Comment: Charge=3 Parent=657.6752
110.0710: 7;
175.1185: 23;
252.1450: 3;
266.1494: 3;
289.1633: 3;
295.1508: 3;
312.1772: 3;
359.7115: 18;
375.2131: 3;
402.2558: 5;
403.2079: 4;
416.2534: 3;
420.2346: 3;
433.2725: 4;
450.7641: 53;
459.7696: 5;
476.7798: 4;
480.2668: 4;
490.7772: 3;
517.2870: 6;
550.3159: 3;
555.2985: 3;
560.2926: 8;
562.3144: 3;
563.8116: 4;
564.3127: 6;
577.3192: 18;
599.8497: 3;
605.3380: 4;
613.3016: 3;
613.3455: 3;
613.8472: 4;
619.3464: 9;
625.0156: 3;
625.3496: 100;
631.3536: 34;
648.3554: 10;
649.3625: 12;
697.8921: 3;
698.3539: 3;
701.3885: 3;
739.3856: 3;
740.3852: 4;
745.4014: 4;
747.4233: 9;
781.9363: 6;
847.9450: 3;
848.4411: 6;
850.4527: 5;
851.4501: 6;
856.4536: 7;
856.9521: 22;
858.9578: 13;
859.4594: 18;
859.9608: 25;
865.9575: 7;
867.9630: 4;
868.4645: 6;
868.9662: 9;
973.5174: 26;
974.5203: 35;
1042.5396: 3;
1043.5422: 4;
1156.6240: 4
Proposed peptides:
1) [TMTpro]-QERLS[Phospho]PEVAPPAHR	0.99
Modifications: a TMTpro tag on the N-terminus and phosphorylation on S5 | Chemical formula: C76[13C]7H137N24[15N]2O27P | Share of listed intensity explained: 36% | Bond coverage: 11 of 13 | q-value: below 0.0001 | Organism: Homo sapiens
Annotated peaks: 450.7641: b5-H3PO4²⁺; 973.5174: y9; 175.1185: y1; 577.3192: y5; 359.7115: b3²⁺; 648.3554: y6; 747.4233: y7; 560.2926: y5-NH3; 110.0710: immonium H; 564.3127: b7-H3PO4²⁺ isotope; 563.8116: b7-H3PO4²⁺; 433.2725: b1; 480.2668: y4; 403.2079: int. PPAH; 613.8472: b8-H3PO4²⁺ isotope; 266.1494: int. APP; 295.1508: y2-NH3; 416.2534: b4²⁺; 562.3144: b2; 625.0156: precursor-H3PO4³⁺; 613.3455: b8-H3PO4²⁺; 289.1633: y5²⁺; 701.3885: b3-NH3; 1042.5396: y10-H3PO4; 312.1772: y2

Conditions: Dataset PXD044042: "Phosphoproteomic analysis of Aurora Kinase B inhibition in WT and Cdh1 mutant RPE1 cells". The specimen is from Homo sapiens. Enzymatic digestion was performed using trypsin. Precursors were fragmented using HCD; instrument: Orbitrap Eclipse.